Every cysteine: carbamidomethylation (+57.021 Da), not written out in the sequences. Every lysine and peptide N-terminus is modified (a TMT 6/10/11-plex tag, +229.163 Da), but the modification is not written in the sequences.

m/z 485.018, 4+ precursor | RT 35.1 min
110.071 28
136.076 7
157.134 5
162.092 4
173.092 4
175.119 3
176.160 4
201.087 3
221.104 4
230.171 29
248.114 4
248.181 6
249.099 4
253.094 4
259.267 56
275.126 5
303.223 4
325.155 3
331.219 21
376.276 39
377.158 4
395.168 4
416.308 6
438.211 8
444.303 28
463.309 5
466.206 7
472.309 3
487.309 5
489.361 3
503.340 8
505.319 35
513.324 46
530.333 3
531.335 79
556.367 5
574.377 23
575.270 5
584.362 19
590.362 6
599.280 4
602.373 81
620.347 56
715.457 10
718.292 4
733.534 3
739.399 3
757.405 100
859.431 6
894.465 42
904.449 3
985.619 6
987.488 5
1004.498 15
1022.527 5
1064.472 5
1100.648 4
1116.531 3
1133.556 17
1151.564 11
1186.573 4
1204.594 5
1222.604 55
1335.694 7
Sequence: TLSAIAEQHHDEK, secure, 99%
PTMs: only the fixed ones
Elemental formula: C78[13C]8H139N21[15N]2O27
Calculated monoisotopic mass: 1936.0420 Da
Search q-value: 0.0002
Annotation: y4 at 757.41 | b4 at 602.37 | b3 at 531.34 | y3 at 620.35 | y8 at 1222.60 | b3-H2O at 513.32 | y5 at 894.47 | y1 at 376.28 | y2 at 505.32 | intact tag at 230.17 | immonium H at 110.07 | b2 at 444.30 | a4 at 574.38 | b1 at 331.22 | b4-H2O at 584.36 | y7-H2O at 1133.56 | y7 at 1151.56 | b5 at 715.46 | a3 at 503.34 | y9 at 1335.69 | int(AEQH) at 466.21 | a2 at 416.31 | y6 at 1022.53 | y2-H2O at 487.31 | y8-H2O at 1204.59 | int(HH) at 275.13 | int(HD) at 253.09 | int(EQH) at 395.17 | a1 at 303.22 | int(AE-CO) at 173.09 | int(EQH-H2O) at 377.16 | int(AE) at 201.09 | y4-H2O at 739.40

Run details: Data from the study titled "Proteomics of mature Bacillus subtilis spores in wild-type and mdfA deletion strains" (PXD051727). This sample is of Bacillus subtilis PY79 origin. Sample details: strain: PY79; material: mature spores; extract: high pH reversed-phase peptide fraction; fraction: 2. Proteins were digested with trypsin. Recorded on Orbitrap Fusion.